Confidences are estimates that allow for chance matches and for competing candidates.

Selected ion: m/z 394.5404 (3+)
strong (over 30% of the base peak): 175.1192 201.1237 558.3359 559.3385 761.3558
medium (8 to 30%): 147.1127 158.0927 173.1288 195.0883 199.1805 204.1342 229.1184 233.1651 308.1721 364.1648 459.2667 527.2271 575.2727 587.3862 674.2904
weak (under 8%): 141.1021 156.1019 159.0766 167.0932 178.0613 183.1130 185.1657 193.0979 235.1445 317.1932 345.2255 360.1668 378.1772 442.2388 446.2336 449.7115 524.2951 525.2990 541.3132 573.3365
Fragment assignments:
175.12	y1
317.19	y3
446.23	y4
575.27	y5
761.36	y6
449.71	y7^2
158.09	y1-NH3
199.18	a2
308.17	LGH internal
Peptide matches:
- LLGHWEEAAR, very high
Modified residues: none
Calculated monoisotopic mass: 1180.5989 Da
Precursor mass error: +0.4 ppm
Cleavages seen: 6 of 9
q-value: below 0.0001
From protein: Hsc70-interacting protein (St13, P50503)
Residues: 193-202
Organism: Rattus norvegicus

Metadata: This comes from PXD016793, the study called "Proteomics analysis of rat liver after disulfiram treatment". Sample source (organism): Rattus norvegicus. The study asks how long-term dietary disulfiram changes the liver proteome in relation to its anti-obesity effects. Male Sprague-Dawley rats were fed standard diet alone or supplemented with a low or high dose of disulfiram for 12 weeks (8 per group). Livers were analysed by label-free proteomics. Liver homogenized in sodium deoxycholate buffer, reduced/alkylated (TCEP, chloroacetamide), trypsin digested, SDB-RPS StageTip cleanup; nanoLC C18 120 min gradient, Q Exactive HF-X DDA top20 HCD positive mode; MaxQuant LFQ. Digestion enzyme: trypsin. Ions fragmented via HCD.